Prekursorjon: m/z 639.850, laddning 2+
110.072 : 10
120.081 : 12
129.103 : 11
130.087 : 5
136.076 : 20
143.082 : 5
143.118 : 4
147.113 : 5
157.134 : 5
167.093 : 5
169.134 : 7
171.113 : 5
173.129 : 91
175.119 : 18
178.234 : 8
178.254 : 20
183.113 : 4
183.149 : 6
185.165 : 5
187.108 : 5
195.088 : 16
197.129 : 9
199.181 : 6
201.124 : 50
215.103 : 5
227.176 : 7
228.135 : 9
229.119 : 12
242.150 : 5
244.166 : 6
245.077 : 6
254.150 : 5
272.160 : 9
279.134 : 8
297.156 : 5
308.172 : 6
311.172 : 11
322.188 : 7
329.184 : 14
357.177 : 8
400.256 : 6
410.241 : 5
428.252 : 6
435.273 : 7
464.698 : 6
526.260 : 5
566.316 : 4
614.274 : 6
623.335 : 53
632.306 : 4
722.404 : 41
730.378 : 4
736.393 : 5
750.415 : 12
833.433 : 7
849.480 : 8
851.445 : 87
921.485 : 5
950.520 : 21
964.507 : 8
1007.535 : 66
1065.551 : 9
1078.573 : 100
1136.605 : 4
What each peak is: {"y_1": 175.12, "y_2": 322.19, "y_3": 435.27, "y_4": 566.32, "y_5": 623.34, "y_6": 722.40, "y_7": 851.45, "y_8": 950.52, "y_9": 1007.54, "y_10": 1078.57, "b_2": 201.12, "b_3": 272.16, "b_4": 329.18, "b_5": 428.25, "y_7-18": 833.43, "b_2-18": 183.11, "b_3-18": 254.15, "b_4-18": 311.17, "b_5-18": 410.24, "a_2": 173.13, "a_3": 244.17, "a_5": 400.26, "int(AGV)": 228.14, "int(VE)": 229.12, "int(IAG)": 242.15, "int(AGVE)": 357.18, "imm F": 120.08}
Top hit: SIAGVEVGMLFR (prob. 99%)
Backbone bonds with an ion: 10 of 11
Observed mass: 1277.685 Da

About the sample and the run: Sample organism: Moorella thermoacetica ATCC 39073. Sample details: strain: ATCC 39073. Digestion enzyme: trypsin. The fragmentation method was HCD, and the measurements were made on Orbitrap Fusion Lumos.